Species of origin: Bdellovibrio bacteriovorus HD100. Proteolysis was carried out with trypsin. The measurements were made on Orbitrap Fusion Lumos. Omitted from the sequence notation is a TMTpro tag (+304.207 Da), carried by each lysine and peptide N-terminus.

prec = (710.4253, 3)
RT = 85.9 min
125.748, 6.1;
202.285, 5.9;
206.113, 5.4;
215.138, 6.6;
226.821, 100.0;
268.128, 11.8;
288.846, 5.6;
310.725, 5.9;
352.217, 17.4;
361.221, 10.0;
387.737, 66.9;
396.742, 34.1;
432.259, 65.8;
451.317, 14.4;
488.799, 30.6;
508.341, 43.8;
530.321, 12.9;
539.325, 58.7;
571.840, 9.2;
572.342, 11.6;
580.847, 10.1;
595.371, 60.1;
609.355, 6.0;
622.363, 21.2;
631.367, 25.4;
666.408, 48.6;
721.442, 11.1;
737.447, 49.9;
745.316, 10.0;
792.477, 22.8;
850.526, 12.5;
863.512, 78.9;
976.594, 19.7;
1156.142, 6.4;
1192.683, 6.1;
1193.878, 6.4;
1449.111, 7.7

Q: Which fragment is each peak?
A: 451.317: y1, 508.341: y2, 595.371: y3, 666.408: y4, 721.442: b4, 737.447: y5, 792.477: b5, 850.526: y6, 863.512: b6, 976.594: b7

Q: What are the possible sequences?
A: TTLTAAITTTLAASGK [very strong, 99%]

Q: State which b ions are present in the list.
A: b4, b5, b6 and b7.

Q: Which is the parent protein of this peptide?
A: Elongation factor Tu (tuf, Q6MJ00), residues 26 to 41.

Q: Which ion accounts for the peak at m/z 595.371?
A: Identity of m/z 595.371: y3 - the last 3 residues (SGK), charge 1+.

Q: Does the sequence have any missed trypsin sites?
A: Zero.